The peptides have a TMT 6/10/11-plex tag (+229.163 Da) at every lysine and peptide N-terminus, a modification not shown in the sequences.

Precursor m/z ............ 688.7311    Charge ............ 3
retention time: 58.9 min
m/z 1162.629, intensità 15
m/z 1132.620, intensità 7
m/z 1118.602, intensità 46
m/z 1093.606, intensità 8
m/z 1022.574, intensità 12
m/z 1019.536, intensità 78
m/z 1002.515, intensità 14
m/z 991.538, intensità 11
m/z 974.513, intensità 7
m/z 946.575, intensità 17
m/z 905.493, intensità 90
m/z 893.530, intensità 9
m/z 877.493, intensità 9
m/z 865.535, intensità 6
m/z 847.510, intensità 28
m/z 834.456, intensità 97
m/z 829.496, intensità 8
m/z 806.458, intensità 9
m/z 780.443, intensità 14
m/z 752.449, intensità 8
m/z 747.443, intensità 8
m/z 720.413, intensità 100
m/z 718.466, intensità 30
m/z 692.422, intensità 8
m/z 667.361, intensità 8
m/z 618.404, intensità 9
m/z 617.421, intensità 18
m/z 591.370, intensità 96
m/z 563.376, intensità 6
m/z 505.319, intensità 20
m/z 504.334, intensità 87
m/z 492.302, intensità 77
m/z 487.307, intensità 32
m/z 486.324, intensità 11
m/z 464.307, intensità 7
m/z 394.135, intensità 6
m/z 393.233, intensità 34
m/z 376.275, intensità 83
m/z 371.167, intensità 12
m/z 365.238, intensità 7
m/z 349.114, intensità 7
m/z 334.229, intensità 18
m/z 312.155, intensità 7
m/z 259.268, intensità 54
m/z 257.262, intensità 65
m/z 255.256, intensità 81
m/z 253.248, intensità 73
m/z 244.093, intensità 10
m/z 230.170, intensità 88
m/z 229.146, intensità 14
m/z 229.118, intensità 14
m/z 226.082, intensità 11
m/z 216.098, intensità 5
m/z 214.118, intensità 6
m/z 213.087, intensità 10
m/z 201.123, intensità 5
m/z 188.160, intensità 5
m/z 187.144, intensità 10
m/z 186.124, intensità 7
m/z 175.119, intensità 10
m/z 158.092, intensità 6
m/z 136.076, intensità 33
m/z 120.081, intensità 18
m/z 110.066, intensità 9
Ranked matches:
1) YVVENANVVETIQK (99%)
Mods: only the fixed ones | Chemical formula: C87[13C]8H156N20[15N]2O28 | Mass error: +2.2 ppm | Matched intensity: 69% | Bond coverage: 13 of 13 | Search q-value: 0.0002 | Organism: Pisum sativum
Explained peaks:
376.275  y1
504.334  y2
617.421  y3
718.466  y4
847.510  y5
946.575  y6
393.233  b1
492.302  b2
591.370  b3
720.413  b4
834.456  b5
905.493  b6
1019.536  b7
1118.602  b8
486.324  y2-H2O
487.307  y2-NH3
829.496  y5-H2O
1002.515  b7-NH3
365.238  a1
464.307  a2
563.376  a3
692.422  a4
806.458  a5
877.493  a6
991.538  a7
186.124  int. NV-CO
201.123  int. VE-CO
214.118  int. NV
216.098  int. EN-CO
226.082  int. EN-H2O
229.118  int. VE
244.093  int. EN
136.076  imm. Y
230.170  whole tag

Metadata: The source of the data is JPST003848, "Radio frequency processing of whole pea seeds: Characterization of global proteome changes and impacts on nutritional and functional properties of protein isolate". The sample was prepared from Lathyrus oleraceus subsp. oleraceus. Experimental condition: material: seed protein isolate. The protease used was trypsin. Measured on Q Exactive.